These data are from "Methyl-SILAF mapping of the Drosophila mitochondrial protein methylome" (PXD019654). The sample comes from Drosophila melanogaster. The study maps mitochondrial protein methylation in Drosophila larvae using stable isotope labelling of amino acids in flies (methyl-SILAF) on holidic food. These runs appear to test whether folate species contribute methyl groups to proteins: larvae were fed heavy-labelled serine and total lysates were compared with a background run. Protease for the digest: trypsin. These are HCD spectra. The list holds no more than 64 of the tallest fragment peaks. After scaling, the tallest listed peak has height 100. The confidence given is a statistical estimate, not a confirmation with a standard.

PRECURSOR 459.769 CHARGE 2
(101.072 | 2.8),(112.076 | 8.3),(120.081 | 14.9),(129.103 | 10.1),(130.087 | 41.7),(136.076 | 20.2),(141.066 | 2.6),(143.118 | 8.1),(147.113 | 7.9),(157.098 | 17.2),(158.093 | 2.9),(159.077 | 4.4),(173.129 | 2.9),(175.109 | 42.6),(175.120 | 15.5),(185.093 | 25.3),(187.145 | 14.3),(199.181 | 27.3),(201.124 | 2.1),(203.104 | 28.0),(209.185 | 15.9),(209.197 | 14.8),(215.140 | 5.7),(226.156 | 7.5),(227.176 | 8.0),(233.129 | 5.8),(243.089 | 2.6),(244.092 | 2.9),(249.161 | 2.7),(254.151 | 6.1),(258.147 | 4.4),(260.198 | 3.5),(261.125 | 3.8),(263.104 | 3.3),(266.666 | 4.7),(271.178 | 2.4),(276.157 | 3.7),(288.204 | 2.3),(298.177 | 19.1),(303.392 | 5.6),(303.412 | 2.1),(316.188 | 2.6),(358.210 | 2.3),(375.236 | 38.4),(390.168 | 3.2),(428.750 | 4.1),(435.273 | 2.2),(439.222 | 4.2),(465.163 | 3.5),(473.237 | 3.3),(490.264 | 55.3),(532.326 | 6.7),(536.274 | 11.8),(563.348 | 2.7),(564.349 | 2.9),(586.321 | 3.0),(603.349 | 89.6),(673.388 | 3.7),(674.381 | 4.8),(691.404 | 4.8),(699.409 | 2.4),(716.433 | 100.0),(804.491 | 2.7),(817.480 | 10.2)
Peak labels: {"175.120": "y1", "288.204": "y2", "375.236": "y3", "490.264": "y4", "603.349": "y5", "716.433": "y6", "817.480": "y7", "203.104": "b2", "316.188": "b3", "158.093": "y1-17", "271.178": "y2-17", "358.210": "y3-17", "473.237": "y4-17", "586.321": "y5-17", "699.409": "y6-17", "185.093": "b2-18", "298.177": "b3-18", "175.109": "a2", "173.129": "int SL-28", "187.145": "int TL-28", "199.181": "int LL-28", "201.124": "int SL", "215.140": "int TL", "227.176": "int LL"}
First choice: TTLLDSLR
Confidence: very high
Other candidates: none found
Modifications: none
Calculated monoisotopic mass: 917.5182 Da
Intensity explained: 64%
Cleavages seen: 7 of 7
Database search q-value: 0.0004
From protein: RE37995p (mIF2, Q8MS23)
Residues the ladder does not order: none